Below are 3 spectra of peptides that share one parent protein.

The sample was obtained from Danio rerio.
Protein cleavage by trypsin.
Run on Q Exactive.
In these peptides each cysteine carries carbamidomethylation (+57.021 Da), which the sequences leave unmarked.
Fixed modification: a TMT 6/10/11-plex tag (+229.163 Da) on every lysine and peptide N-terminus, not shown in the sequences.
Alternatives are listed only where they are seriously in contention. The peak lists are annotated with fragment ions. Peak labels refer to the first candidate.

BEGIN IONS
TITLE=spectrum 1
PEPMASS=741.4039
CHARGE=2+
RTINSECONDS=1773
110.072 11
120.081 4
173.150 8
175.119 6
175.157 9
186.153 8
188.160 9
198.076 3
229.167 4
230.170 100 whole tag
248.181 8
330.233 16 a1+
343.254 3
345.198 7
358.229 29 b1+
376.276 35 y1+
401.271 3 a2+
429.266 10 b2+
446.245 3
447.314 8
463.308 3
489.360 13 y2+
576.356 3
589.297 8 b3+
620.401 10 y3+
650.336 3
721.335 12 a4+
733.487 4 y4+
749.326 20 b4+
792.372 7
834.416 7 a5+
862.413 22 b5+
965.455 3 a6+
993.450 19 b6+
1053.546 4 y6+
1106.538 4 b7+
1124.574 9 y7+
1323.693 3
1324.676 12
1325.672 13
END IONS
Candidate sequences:
#1 QACCLMIK	99%

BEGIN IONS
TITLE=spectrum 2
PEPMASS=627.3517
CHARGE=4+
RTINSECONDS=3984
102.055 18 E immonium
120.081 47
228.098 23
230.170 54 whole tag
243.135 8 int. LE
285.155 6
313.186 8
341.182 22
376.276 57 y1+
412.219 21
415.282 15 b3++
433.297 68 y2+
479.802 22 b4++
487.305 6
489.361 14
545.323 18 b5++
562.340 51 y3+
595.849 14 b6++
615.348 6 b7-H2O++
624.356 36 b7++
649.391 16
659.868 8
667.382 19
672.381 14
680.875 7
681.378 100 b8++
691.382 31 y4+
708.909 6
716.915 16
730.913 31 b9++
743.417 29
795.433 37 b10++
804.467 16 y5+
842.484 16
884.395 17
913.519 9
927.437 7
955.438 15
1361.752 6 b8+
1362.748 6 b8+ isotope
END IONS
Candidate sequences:
#1 KLEEMTGNVELLEEGK	99%

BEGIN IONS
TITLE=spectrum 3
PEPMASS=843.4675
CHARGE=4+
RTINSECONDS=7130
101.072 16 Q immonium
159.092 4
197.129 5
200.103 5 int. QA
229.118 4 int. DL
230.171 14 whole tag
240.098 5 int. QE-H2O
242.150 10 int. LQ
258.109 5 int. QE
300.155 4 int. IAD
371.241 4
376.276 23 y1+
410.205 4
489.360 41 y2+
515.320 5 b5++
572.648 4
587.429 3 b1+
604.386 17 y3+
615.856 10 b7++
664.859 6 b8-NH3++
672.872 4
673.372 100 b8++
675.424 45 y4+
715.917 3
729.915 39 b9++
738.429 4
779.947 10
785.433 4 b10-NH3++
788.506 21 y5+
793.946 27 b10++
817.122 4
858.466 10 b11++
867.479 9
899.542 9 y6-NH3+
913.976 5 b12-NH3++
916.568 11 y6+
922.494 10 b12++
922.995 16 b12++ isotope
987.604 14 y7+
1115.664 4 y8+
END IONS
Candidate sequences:
#1 KLEAESNDLQEQIADLQAQIADLK	99%

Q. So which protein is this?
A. Myosin-11a isoform X1 (myh11a, A0A8M9QFE6).